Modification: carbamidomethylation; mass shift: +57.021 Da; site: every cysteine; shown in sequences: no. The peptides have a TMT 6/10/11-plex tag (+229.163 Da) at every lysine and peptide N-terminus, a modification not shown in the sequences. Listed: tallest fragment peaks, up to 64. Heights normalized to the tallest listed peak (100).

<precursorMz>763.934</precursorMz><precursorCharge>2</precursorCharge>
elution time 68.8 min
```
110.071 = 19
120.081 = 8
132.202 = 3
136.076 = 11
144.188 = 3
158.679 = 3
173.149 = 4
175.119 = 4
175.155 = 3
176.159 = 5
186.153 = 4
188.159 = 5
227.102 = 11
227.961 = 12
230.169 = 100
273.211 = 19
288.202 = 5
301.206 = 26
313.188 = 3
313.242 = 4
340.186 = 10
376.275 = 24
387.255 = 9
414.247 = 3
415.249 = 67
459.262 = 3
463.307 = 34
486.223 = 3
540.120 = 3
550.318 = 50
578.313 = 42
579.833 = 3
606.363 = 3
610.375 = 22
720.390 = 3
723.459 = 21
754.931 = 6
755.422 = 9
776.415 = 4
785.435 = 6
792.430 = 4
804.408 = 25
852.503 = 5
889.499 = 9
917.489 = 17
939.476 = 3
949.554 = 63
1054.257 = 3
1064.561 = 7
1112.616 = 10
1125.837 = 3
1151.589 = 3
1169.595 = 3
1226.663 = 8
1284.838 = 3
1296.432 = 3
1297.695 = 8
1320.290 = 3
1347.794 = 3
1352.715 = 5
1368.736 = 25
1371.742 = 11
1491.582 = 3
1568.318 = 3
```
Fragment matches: 120.081 -> imm. F; 136.076 -> imm. Y; 227.102 -> internal PE; 230.169 -> whole tag; 273.211 -> a1; 301.206 -> b1; 340.186 -> internal PEL; 376.275 -> y1; 387.255 -> a2; 415.249 -> b2; 463.307 -> y2; 550.318 -> a3; 578.313 -> b3; 610.375 -> y3; 723.459 -> y4; 754.931 -> prec-H2O²⁺; 755.422 -> prec-NH3²⁺; 776.415 -> a5; 804.408 -> b5; 852.503 -> y5; 889.499 -> a6; 917.489 -> b6; 949.554 -> y6; 1064.561 -> b7; 1112.616 -> y7; 1151.589 -> b8; 1226.663 -> y8
Peptide call: ANYPELFSK 99%
PTMs: only the fixed ones; Calculated monoisotopic mass: 1525.8546 Da; Explained intensity: 77%; Backbone bonds with an ion: 8 of 8; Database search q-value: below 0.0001; Residues whose order the peaks leave open: none

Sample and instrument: Source organism: Drosophila melanogaster. Experimental condition: material: embryos; time: 18-24 h after egg laying; extract: anti-HA immunoprecipitation; mixed conditions: BRWD3-HA IP and Oregon-R control IP, 3 replicates each. The peptides result from digestion with trypsin. How were the spectra acquired? On Orbitrap Fusion, using HCD.